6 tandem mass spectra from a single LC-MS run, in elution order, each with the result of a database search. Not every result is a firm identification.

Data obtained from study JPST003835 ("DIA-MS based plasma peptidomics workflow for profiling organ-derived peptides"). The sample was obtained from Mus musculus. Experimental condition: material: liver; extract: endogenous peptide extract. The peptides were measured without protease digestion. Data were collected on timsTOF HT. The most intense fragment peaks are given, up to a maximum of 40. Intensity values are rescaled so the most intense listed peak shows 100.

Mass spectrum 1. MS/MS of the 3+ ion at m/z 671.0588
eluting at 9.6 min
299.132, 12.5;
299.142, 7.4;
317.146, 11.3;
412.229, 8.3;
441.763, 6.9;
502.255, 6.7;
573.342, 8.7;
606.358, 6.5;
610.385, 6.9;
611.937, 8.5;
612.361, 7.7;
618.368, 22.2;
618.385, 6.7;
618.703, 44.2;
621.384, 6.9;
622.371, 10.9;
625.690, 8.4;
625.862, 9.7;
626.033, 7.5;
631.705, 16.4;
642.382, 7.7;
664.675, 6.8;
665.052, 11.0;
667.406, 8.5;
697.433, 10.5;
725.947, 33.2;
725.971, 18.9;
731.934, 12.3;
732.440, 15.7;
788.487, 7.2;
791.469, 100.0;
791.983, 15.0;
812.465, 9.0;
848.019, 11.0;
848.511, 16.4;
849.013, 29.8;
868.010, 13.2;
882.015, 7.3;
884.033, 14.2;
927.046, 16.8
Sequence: SASAIMGNAKVKAHGKKVIT
Confidence in the match: 90%
Next best: none in contention
Formula: C87H155N27O25S
Precursor mass error: +6.8 ppm
Intensity explained: 44%
Fragment matches: 299.132 b4-H2O, 317.146 b4, 618.368 y18 3+, 618.703 y18 3+ iso1, 665.052 parent-H2O 3+, 697.433 y13 2+, 725.947 y14 2+, 791.469 y15 2+, 927.046 y18 2+

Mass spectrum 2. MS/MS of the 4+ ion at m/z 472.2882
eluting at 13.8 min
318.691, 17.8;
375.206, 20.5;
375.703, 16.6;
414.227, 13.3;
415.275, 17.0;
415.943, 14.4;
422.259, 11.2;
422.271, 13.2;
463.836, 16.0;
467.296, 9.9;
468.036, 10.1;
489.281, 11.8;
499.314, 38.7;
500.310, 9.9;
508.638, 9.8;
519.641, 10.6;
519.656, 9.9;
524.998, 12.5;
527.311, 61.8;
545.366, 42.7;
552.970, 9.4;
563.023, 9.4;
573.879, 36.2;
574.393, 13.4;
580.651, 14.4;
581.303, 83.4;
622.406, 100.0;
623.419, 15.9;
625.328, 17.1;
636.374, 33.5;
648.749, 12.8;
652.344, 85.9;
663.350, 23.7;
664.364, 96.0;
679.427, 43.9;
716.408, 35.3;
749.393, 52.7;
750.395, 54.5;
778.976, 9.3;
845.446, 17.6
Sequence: EALSKNPGYIKLRKIR
Confidence in the match: 90%
Next best: none in contention
Formula: C85H148N26O22
Precursor mass error: -1.3 ppm
Intensity explained: 27%
Fragment matches: 415.275 y10 3+, 422.271 y14 4+, 463.836 y7 2+, 468.036 parent-NH3 4+, 524.998 y13 3+, 545.366 y8 2+, 573.879 y9 2+, 622.406 y10 2+, 625.328 b6-H2O, 679.427 y11 2+

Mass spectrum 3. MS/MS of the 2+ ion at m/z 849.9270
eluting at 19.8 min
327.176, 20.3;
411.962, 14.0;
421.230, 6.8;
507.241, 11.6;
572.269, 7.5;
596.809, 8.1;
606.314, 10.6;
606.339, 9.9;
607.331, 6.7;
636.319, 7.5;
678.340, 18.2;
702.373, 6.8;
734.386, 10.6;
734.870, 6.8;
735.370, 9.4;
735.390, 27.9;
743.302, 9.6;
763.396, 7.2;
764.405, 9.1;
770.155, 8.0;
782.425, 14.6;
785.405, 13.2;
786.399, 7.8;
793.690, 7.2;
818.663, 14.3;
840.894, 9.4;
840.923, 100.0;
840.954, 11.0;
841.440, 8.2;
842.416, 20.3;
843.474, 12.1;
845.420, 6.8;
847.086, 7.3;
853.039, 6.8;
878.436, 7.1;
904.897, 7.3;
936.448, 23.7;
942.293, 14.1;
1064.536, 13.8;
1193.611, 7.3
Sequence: ETLYQKDSQGNLFR
Confidence in the match: 99%
Next best: none in contention
Formula: C74H115N21O25
Precursor mass error: +1.3 ppm
Intensity explained: 45%
Fragment matches: 507.241 b4, 596.809 y10 2+, 606.339 y5, 678.340 y11 2+, 734.386 y6, 734.870 y12 2+, 735.370 y12 2+ iso1, 763.396 b6, 785.405 y13 2+, 840.923 parent-H2O 2+, 878.436 b7, 936.448 y8, 1064.536 y9

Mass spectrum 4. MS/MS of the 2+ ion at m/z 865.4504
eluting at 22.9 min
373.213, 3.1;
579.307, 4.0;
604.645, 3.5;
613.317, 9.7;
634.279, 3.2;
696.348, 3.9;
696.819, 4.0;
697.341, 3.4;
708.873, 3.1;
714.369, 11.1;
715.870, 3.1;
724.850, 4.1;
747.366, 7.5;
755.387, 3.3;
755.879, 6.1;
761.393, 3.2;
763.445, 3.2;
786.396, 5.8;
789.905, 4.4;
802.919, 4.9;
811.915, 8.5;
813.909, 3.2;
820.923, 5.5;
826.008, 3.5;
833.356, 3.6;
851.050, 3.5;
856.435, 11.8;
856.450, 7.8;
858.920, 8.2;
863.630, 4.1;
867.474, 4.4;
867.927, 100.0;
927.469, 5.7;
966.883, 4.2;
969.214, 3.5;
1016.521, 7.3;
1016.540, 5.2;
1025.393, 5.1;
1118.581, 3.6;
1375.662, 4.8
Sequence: QLLEETPEEKQTTIA
Confidence in the match: 90%
Next best: none in contention
Formula: C74H124N18O29
Precursor mass error: +4.7 ppm
Intensity explained: 25%
Fragment matches: 613.317 b5, 696.348 b6-H2O, 697.341 b6-NH3, 714.369 b6, 755.387 b13-H2O 2+, 755.879 b13-NH3 2+, 811.915 b14-H2O 2+, 820.923 b14 2+, 856.435 parent-H2O 2+, 1016.521 y9, 1375.662 y12

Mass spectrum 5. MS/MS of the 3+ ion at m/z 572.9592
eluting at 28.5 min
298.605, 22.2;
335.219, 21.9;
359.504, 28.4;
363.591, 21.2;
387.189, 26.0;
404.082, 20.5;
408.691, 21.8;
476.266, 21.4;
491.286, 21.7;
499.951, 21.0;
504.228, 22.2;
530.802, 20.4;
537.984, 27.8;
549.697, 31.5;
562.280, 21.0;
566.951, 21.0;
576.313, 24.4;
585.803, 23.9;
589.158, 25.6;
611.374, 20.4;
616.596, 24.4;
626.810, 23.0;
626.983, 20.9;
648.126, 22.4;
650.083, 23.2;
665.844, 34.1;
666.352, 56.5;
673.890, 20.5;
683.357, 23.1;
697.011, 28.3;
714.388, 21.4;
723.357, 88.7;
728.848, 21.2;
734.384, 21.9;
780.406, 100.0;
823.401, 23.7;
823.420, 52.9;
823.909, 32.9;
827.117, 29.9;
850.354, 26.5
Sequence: ASLDMFNQKTKASLY
Confidence in the match: 60%
Next best: none in contention
Fragment matches: 387.189 b4, 566.951 parent-H2O 3+, 665.844 y11 2+, 723.357 y12 2+, 823.420 y14 2+

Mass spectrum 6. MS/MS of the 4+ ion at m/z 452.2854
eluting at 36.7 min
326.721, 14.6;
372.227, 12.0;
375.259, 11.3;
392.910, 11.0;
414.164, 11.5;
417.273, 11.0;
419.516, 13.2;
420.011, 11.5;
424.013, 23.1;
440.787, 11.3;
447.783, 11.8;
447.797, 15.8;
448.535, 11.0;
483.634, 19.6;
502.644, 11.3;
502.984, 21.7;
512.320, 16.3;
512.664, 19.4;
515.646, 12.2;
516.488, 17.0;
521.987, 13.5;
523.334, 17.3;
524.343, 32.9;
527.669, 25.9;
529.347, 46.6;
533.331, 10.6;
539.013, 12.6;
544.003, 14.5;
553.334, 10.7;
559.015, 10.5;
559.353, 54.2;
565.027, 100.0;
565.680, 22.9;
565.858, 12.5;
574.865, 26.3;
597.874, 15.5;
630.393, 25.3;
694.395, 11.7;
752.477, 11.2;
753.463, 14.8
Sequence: [+42.0106]-AGLPRRIIKETQRLL
Confidence in the match: 90%
Next best: none in contention
Formula: C80H144N26O21
Precursor mass error: +6.9 ppm
Intensity explained: 35%
Fragment matches: 392.910 b10 3+, 447.783 parent-H2O 4+, 512.320 y4-NH3, 524.343 b9 2+, 529.347 y4, 559.015 b14 3+, 565.027 y14 3+, 630.393 y5, 753.463 y12-NH3 2+